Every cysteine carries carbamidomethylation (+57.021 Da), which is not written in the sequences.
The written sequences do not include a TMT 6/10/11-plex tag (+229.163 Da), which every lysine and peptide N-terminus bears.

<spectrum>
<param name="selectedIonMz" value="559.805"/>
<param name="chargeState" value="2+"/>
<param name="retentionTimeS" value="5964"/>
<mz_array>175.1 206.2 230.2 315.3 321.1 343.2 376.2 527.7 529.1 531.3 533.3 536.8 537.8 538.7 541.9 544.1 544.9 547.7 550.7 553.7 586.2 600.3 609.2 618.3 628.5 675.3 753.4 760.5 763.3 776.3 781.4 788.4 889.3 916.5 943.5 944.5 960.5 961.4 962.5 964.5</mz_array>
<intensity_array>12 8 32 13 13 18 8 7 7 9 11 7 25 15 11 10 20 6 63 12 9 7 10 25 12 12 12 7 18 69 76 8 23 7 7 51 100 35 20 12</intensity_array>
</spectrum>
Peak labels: y1 (175.1) | y5 (675.3) | y6 (776.3) | b1 (343.2) | b3 (531.3) | b4 (618.3) | b5 (781.4) | b6 (944.5) | y2-NH3 (321.1) | b4-H2O (600.3) | b5-H2O (763.3) | a1 (315.3) | a5 (753.4) | a6 (916.5) | p-H2O++ (550.7)
Likeliest peptide: ITSSYYR, near certain, 99%
Bonds covered: 6 of 6; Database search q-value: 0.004; Precursor neutral mass: 1117.595 Da; Specificity: one end was not made by the enzyme

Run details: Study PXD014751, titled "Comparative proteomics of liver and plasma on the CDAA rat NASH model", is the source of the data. Derived from Rattus norvegicus. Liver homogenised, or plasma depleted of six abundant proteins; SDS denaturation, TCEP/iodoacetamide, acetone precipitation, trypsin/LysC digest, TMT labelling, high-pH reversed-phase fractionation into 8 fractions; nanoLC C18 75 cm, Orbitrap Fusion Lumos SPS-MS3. Experimental condition: strain: Han Wistar (RjHan:WI); time: 12 weeks on diet; diet: CDAA and CSAA animals mixed in one TMT plex. The proteins had been digested by trypsin. These are CID spectra acquired on Orbitrap Fusion Lumos. Fragment tolerance: 0.5 m/z.